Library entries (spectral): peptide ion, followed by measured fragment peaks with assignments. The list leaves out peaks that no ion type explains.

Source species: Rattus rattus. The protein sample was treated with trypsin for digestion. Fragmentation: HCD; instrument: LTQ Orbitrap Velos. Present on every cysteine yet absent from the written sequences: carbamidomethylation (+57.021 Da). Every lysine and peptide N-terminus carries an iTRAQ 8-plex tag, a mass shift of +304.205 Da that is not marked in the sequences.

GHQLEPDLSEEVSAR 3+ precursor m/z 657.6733
101.0710=278 [imm. Q] 102.0549=27 [imm. E]
110.0713=308 [imm. H] 112.0869=18 [imm. R-NH3]
158.0925=80 [y1-NH3] 175.1191=224 [y1]
183.1127=20 [int(LS-H2O)] 185.0917=88 [int(PD-CO)]
201.1235=58 [int(LS)] 213.0870=299 [int(PD)]
214.1550=61 [int(QL-CO)] 215.1374=21 [int(LE-CO)]
217.0821=77 [int(SE)] 225.1238=23 [int(LE-H2O)]
229.1151=22 [int(DL)] 229.1324=28 [y2-NH3]
242.1500=21 [int(QL)] 243.1342=22 [int(LE)]
246.1568=38 [y2] 250.1488=288 [b2²⁺]
259.0925=36 [int(EE)] 266.1251=26 [int(HQ)]
305.1736=52 [b3-H2O²⁺] 305.2101=25 [intact tag]
314.1780=1000 [b3²⁺] 316.1613=55 [y3-NH3]
326.1709=64 [int(PDL)] 328.1161=24 [int(SEE-H2O)]
333.1889=62 [y3] 346.1249=98 [int(SEE)]
362.2316=587 [b1] 370.7198=101 [b4²⁺]
413.2023=33 [int(PDLS)] 426.7267=34 [b5-NH3²⁺]
432.2563=167 [y4] 435.2426=45 [b5²⁺]
445.1916=19 [int(DLSE)] 459.2065=26 [int(LSEE)]
471.2955=398 [a2] 499.2899=747 [b2]
542.2470=26 [int(PDLSE)] 543.2918=20 [y5-H2O]
561.2988=157 [y5] 599.3540=49 [a3]
627.3488=225 [b3] 671.2911=37 [int(PDLSEE)]
672.3373=22 [y6-H2O] 690.3400=99 [y6]
712.4323=26 [a4] 740.4343=45 [b4]
759.3694=19 [y7-H2O] 777.3737=216 [y7]
841.4837=21 [a5] 869.4786=40 [b5]
872.4534=29 [y8-H2O] 873.4423=22 [y8-H2O isotope]
890.4584=321 [y8] 1005.4838=111 [y9]
1084.5325=22 [y10-H2O] 1102.5374=239 [y10]
Reliability: 0.99

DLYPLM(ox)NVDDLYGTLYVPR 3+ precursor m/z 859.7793
136.0756=167 [imm. Y] 158.0918=16 [y1-NH3]
175.1189=127 [y1] 183.1490=44 [int(PL-CO)]
186.1235=68 [y3²⁺] 211.1437=49 [int(PL)]
214.1186=36 [int(NV)] 221.0922=15 [int(YG)]
255.1449=118 [y2-NH3] 261.1260=15 [int(YP)]
262.0854=87 [int(M(ox)N)] 272.1718=314 [y2]
304.1289=23 [int(YGT-H2O)] 305.2096=23 [intact tag]
322.1391=15 [int(YGT)] 330.1286=17 [int(VDD)]
354.2112=19 [y3-NH3] 358.1792=171 [int(PLM(ox))]
361.1537=27 [int(M(ox)NV)] 371.2397=122 [y3]
420.2363=352 [b1] 435.2225=21 [int(LYGT)]
444.1736=36 [int(NVDD)] 472.2214=95 [int(PLM(ox)N)]
505.3281=49 [a2] 533.3202=374 [b2]
534.3074=133 [y4] 571.2899=47 [int(PLM(ox)NV)]
647.3860=83 [y5] 668.3892=198 [a3]
678.3716=26 [b3-H2O] 686.3199=27 [int(PLM(ox)NVD)]
687.3339=15 [int(PLM(ox)NVD) isotope] 696.3831=1000 [b3]
730.4261=20 [y6-H2O] 748.4346=59 [y6]
787.4485=33 [y7-H2O] 793.4381=33 [b4]
805.4567=284 [y7] 878.5216=27 [a5]
879.5392=14 [a5 isotope] 906.5211=175 [b5]
950.5044=37 [y8-H2O] 968.5199=200 [y8]
989.5672=19 [b6-CH4SO] 1053.5540=57 [b6]
1081.6029=46 [y9] 1082.6053=50 [y9 isotope]
1167.6072=24 [b7] 1168.5972=26 [b7 isotope]
1196.6289=24 [y10] 1311.6638=30 [y11]
1312.6573=37 [y11 isotope]
Reliability: 0.99